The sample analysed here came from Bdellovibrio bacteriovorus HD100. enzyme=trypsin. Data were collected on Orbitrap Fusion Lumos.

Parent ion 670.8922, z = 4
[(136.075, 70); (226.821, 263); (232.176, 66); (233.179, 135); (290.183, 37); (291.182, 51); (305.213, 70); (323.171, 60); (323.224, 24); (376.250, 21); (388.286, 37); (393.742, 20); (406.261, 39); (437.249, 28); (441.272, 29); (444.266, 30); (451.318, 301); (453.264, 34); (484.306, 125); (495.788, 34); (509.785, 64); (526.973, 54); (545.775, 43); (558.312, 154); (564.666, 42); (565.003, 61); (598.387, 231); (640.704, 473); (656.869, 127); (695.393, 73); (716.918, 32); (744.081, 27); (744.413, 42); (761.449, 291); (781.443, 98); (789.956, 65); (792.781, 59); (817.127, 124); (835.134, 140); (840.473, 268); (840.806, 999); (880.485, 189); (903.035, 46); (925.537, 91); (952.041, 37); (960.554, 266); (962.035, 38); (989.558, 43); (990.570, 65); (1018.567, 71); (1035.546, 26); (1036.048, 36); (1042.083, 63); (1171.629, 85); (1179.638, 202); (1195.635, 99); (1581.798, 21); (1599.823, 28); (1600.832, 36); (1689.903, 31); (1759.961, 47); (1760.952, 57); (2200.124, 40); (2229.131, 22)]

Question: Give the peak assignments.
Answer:
- y1 +K(tmtpro), 451.32
- y2 +F, 598.39
- y3 +Y, 761.45
- y5 +LD, 989.56
- b1 +(tmtpro)-T, 406.26
- b3^2 +K(tmtpro)E, 484.31
- b6^3 +PTR, 441.27
- b8^2 +QE, 789.96
- b8^3, 526.97
- b9^3 +L, 564.67
- b10^2 +L, 903.04
- b11^2 +D, 960.55
- b11^3, 640.70
- b12^2 +Y, 1042.08
- b13^3 +F, 744.08
- y2-NH3^2, 291.18
- b7-NH3^2, 716.92
- b8-NH3^2, 781.44
- b11-NH3^2, 952.04
- immonium Y, 136.08
- cleaved tag, 305.21
- b9^3+i, 565.00
- b13^3+i, 744.41

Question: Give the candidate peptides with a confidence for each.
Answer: (tmtpro)-TK(tmtpro)EPTRQELLDYFK(tmtpro) (confidence 0.99)

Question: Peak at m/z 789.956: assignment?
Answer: The peak at m/z 789.956 comes from b8^2, that is, the first 8 residues (TKEPTRQE), charge 2+.